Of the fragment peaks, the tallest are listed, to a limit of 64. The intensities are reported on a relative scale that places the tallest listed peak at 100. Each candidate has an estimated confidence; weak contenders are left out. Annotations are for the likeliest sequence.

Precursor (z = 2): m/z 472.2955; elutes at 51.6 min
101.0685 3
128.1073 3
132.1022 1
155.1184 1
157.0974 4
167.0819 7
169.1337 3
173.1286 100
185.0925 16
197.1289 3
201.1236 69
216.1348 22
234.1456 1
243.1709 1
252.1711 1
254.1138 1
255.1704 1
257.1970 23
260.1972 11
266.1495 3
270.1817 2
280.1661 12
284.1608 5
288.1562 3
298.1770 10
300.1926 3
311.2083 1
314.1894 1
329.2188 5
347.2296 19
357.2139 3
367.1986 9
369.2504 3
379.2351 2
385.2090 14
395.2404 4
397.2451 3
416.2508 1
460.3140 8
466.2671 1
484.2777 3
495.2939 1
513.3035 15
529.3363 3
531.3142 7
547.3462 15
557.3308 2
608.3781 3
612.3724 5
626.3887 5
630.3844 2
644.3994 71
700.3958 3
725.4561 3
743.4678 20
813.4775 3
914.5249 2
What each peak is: {"a2+": 173.1286, "y6+": 644.3994, "b2+": 201.1236, "internal SK": 216.1348, "y7+": 743.4678, "y3+": 347.2296, "internal PS": 185.0925, "y5+": 547.3462, "internal PSISK": 513.3035, "internal PSIS": 385.2090, "internal PSI-H2O": 280.1661, "y2+": 260.1972, "internal PSI": 298.1770, "y4+": 460.3140, "internal PS-H2O": 167.0819, "y6-H2O+": 626.3887, "internal VPS": 284.1608, "y3-H2O+": 329.2188, "internal PS-CO": 157.0974, "a4+": 369.2504, "b4+": 397.2451, "internal VP": 197.1289, "b5+": 484.2777, "internal SIS": 288.1562, "b3+": 300.1926, "internal VPS-H2O": 266.1495, "y7-H2O+": 725.4561, "y5-H2O+": 529.3363, "internal VP-CO": 169.1337, "b4-H2O+": 379.2351, "y1+": 132.1022, "y2-NH3+": 243.1709, "b5-H2O+": 466.2671, "y6-NH3++": 314.1894, "internal SISK": 416.2508}
Peptide: TVVPSISKL, probability 99%
Modifications: none
Intensity explained: 85%
Backbone bonds with an ion: 7 of 8
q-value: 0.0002
From protein: Integrator complex subunit 1 (INTS1, Q8N201)
Residues: 595-603
Species: Homo sapiens
Observed mass: 942.576 Da
Order not shown by the fragments: T1-V2

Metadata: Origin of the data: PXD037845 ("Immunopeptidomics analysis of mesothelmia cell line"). Sampled organism(s): Homo sapiens. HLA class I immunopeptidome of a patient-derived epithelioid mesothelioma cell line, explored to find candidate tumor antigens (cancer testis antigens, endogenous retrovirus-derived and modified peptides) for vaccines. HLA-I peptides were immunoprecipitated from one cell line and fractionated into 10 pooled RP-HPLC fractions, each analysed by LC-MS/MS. Enzyme: none (no digestion step). Spectra were acquired on Orbitrap Fusion.